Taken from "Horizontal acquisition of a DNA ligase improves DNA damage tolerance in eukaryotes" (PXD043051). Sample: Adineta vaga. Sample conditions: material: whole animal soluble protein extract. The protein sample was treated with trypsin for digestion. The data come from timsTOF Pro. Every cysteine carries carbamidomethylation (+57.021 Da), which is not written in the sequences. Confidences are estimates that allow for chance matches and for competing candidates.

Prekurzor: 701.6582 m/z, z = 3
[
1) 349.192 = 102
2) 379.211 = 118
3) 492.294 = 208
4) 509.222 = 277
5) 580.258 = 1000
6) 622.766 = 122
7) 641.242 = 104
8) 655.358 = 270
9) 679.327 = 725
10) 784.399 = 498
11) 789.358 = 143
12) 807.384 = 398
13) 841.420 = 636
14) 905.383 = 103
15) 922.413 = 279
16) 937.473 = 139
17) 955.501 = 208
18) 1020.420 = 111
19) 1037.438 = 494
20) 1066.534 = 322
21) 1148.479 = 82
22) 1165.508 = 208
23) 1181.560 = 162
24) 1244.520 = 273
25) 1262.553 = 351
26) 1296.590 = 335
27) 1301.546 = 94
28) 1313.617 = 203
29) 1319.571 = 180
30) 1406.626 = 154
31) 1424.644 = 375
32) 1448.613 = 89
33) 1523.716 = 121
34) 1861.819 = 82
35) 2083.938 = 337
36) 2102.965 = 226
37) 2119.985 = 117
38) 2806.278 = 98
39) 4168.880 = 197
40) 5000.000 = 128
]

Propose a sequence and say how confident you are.
IQHLYEGPQDDQVACAMK
P(correct): 0.99

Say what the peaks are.
y3 at 349.192, b3 at 379.211, b4 at 492.294, y4 at 509.222, y5 at 580.258, b5 at 655.358, y6 at 679.327, b6 at 784.399, b14-NH3++ at 789.358, y7 at 807.384, b7 at 841.420, y8-NH3 at 905.383, y8 at 922.413, y9-NH3 at 1020.420, y9 at 1037.438, b9 at 1066.534, y10-NH3 at 1148.479, y10 at 1165.508, b10 at 1181.560, y11 at 1262.553, b11 at 1296.590, y12 at 1319.571, b12-H2O at 1406.626, b12 at 1424.644, y13 at 1448.613, b13 at 1523.716, y16 at 1861.819, precursor at 2102.965

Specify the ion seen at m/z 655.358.
The identity of the m/z 655.358 peak is b5: the first 5 residues (IQHLY), charge 1+.

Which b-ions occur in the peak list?
b3, b4, b5, b6, b7, b9, b10, b11, b12 and b13.